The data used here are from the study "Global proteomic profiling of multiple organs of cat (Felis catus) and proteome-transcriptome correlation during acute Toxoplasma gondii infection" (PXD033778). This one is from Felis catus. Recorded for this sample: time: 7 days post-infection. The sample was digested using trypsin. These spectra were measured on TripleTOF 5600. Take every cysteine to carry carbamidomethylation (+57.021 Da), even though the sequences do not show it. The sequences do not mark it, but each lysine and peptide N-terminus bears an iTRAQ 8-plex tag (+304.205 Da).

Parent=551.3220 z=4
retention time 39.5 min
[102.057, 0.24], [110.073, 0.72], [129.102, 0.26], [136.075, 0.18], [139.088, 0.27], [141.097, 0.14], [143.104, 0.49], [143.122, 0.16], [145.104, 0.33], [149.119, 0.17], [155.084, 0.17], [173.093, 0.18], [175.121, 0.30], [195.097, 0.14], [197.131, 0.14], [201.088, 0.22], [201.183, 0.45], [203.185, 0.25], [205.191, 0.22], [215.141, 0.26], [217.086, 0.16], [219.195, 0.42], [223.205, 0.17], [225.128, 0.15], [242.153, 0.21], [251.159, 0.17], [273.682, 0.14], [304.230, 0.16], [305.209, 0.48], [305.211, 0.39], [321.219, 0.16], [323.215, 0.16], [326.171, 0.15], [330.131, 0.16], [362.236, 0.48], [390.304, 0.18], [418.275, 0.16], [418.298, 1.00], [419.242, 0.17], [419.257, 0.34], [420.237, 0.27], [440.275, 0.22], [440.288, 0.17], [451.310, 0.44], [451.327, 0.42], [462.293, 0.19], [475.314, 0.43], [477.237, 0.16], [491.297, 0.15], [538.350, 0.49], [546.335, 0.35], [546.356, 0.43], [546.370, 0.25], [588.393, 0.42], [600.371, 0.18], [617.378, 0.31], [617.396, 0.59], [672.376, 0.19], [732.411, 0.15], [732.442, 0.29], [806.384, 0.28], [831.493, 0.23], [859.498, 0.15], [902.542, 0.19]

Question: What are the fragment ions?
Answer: 451.31 (y1 +K), 538.35 (y2 +S), 732.44 (y4 +GH), 831.49 (y5 +V), 902.54 (y6 +A), 672.38 (y10++), 418.30 (b1 +I), 546.36 (b2 +Q), 617.40 (b3 +A), 600.37 (b3-NH3), 390.30 (a1), 330.13 (int(EAE)), 110.07 (imm(H)), 305.21 (tag ion)

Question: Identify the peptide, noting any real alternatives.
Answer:
1. IQALEAELQAVGHSK: 99%

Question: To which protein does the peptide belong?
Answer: Golgin A3 (GOLGA3, A0ABI8A1W2), residues 1085 to 1099.

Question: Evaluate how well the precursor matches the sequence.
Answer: Calculation gives m/z 551.3230, hence an error of -1.8 ppm.

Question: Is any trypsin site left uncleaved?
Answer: Missed cleavages: none.